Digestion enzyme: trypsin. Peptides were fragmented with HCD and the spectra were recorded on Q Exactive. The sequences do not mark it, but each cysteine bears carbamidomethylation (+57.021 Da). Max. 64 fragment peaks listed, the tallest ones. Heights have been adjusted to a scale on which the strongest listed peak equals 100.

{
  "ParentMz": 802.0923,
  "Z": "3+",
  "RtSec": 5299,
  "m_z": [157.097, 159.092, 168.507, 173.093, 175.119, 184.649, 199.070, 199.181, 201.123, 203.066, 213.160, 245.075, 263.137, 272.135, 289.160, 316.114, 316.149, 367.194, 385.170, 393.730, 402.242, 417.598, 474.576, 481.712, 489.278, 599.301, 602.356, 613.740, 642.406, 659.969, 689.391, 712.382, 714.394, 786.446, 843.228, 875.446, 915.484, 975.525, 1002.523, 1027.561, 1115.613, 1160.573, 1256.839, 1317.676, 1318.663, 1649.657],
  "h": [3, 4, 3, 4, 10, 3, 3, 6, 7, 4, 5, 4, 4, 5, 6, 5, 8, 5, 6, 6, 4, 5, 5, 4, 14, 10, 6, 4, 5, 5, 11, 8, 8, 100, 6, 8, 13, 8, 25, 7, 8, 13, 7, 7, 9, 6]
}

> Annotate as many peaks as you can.
y1 (175.119), y2 (289.160), y3 (402.242), y4 (489.278), y5 (602.356), y6 (689.391), y7 (786.446), y7++ (393.730), y8 (915.484), y9 (1002.523), y10 (1115.613), y12 (1317.676), b6 (599.301), b7 (712.382), b8 (875.446), y2-NH3 (272.135), a2 (199.181), internal-IS (201.123), internal-SD (203.066), internal-VI (213.160), internal-DE (245.075), internal-YV (263.137), internal-DEA (316.114), internal-ISD (316.149)

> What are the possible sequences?
LLDEAGIYVISDLSEPSLSINR
Probability: 99%

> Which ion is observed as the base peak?
The peak at m/z 786.446 is y7: the last 7 residues (PSLSINR), charge 1+.

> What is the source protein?
1,3-beta-glucanosyltransferase (MMYC01_206132, A0A175W1J3), residues 105 to 126.

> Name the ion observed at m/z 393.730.
m/z 393.730 is labelled y7++, which refers to the last 7 residues (PSLSINR), charge 2+.